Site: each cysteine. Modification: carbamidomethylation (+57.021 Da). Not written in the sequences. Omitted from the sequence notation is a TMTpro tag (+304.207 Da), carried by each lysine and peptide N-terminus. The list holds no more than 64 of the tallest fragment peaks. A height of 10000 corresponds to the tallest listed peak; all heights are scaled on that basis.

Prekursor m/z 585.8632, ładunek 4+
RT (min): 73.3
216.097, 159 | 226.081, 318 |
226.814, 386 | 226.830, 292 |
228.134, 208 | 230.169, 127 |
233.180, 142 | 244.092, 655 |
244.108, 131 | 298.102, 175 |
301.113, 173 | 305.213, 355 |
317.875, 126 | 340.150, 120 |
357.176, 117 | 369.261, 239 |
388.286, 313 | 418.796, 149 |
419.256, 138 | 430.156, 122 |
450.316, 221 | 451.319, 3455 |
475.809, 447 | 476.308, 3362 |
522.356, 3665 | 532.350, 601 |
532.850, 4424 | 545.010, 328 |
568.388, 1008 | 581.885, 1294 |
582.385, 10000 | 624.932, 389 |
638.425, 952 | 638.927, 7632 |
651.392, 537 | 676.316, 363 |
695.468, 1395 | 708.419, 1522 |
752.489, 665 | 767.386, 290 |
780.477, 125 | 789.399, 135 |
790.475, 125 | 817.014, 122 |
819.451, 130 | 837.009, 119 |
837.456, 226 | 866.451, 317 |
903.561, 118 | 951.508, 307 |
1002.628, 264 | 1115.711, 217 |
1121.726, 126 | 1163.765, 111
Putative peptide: KVDLVLINEGEAK - near certain, 99%
Modified residues: only the fixed ones
Molecular formula: C87[13C]21H185N19[15N]6O30
Mass error: -0.4 ppm
Matched intensity: 81%
Cleavages seen: 12 of 12
From protein: Carbohydrate kinase, PfkB family (pfkB, Q6MPV6)
Observed mass: 2339.424 Da
Residues the ladder does not order: none
Explained peaks:
m/z 216.097: internal NE-CO
m/z 226.081: internal NE-H2O
m/z 228.134: internal IN
m/z 244.092: internal NE
m/z 301.113: internal NEG
m/z 305.213: intact tag
m/z 357.176: internal INE
m/z 369.261: b1++
m/z 418.796: b2++
m/z 430.156: internal NEGE
m/z 451.319: y1
m/z 476.308: b3++
m/z 522.356: y2
m/z 532.850: b4++
m/z 582.385: b5++
m/z 638.927: b6++
m/z 651.392: y3
m/z 695.468: b7++
m/z 708.419: y4
m/z 752.489: b8++
m/z 817.014: b9++
m/z 819.451: y5-H2O
m/z 837.009: b10-NH3++
m/z 837.456: y5
m/z 951.508: y6
m/z 1163.765: b5

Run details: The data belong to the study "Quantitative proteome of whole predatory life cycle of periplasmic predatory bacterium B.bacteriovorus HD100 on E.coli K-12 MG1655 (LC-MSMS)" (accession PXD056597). The sample originates from Bdellovibrio bacteriovorus HD100. The sample: strain: HD100 and K-12 MG1655; material: cell pellet; genotype: wild type; medium: Ca/HEPES buffer. The sample was digested using trypsin. Instrument: Orbitrap Fusion Lumos.